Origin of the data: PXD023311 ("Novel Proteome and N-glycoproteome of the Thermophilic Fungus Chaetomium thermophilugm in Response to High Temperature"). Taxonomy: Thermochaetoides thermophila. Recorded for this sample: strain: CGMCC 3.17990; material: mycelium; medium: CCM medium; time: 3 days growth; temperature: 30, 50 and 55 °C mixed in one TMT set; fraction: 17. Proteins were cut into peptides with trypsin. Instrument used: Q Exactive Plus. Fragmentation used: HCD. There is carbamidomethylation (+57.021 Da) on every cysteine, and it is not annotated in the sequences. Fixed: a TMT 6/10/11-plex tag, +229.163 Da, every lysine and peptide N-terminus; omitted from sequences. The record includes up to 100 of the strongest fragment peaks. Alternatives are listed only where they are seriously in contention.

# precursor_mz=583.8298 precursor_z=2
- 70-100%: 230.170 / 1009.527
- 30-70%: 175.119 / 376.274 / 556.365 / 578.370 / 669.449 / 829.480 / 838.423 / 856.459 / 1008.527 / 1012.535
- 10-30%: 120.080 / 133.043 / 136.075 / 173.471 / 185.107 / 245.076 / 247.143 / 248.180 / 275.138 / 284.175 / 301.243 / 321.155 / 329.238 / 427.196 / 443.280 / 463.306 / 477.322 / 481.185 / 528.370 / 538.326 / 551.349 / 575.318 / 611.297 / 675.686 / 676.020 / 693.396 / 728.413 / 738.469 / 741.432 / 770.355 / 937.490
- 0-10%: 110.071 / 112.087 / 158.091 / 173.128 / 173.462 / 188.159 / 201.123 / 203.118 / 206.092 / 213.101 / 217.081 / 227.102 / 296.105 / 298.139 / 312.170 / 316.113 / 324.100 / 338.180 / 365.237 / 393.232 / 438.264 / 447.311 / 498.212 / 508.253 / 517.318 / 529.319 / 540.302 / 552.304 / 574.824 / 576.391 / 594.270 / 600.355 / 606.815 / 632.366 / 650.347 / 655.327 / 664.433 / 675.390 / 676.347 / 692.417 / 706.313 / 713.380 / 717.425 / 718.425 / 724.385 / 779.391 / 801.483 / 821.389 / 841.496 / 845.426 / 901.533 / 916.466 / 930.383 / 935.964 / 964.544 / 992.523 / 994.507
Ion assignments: 112.087 -> Imm-R-NH3, 133.043 -> Imm-C(cam), 136.075 -> Imm-Y, 158.091 -> y1-NH3+, 175.119 -> y1+, 230.170 -> tag ion, 301.243 -> a1+, 321.155 -> y2-NH3+, 329.238 -> b1+, 338.180 -> y2+, 443.280 -> b2+, 481.185 -> y3-NH3+, 498.212 -> y3+, 528.370 -> a3+, 556.365 -> b3+, 574.824 -> p-H2O++, 575.318 -> p-NH3++, 594.270 -> y4-NH3+, 611.297 -> y4+, 669.449 -> b4+, 724.385 -> y5+, 801.483 -> a5+, 821.389 -> y6-NH3+, 829.480 -> b5+, 838.423 -> y6+
Peptide call: VNILCYR
Confidence: almost certain
Modifications: only the fixed ones; Molecular formula: C49[13C]4H88N13[15N]O13S; Calculated monoisotopic mass: 1165.6481 Da; Cleavages seen: 6 of 6; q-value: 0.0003; Source protein: Ubiquitin-like modifier-activating enzyme ATG7 (CTHT_0052280, G0SDM2); Protein positions: 270-276; Species: Chaetomium thermophilum; Neutral mass: 1165.645 Da; Order not shown by the fragments: none